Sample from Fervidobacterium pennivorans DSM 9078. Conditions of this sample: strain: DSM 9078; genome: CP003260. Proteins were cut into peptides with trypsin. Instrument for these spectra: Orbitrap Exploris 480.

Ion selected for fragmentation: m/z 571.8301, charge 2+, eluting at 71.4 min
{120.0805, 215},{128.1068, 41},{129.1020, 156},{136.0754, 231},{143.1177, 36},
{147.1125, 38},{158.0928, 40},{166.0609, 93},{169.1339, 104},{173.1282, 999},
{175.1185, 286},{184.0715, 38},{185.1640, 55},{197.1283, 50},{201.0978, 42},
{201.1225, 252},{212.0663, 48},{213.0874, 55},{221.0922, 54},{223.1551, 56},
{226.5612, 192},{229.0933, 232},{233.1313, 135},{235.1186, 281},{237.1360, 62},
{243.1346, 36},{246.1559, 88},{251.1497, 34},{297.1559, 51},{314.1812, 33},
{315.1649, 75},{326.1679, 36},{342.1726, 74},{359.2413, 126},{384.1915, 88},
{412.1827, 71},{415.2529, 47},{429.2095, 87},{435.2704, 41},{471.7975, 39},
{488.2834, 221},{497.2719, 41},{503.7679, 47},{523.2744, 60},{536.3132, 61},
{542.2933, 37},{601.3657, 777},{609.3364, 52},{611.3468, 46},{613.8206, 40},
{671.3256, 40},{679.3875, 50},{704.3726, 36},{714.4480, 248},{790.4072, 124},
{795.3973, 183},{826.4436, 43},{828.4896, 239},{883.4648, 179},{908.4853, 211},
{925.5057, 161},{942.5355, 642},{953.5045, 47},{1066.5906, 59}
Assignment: SINNILEIAR
Confidence: firm
Molecular formula: C49H87N15O16
Source protein: Ferritin (Ferpe_0764, H9UBI8)
Taxon: Fervidobacterium pennivorans
Peaks accounted for: 158.0928 y_1-NH3, 173.1282 a_2, 175.1185 y_1, 201.0978 internal-NN-CO, 201.1225 b_2, 229.0933 internal-NN, 243.1346 internal-LE, 246.1559 y_2, 297.1559 b_3-H2O, 315.1649 b_3, 359.2413 y_3, 412.1827 b_4-NH3, 429.2095 b_4, 488.2834 y_4, 542.2933 b_5, 601.3657 y_5, 714.4480 y_6, 828.4896 y_7, 925.5057 y_8-NH3, 942.5355 y_8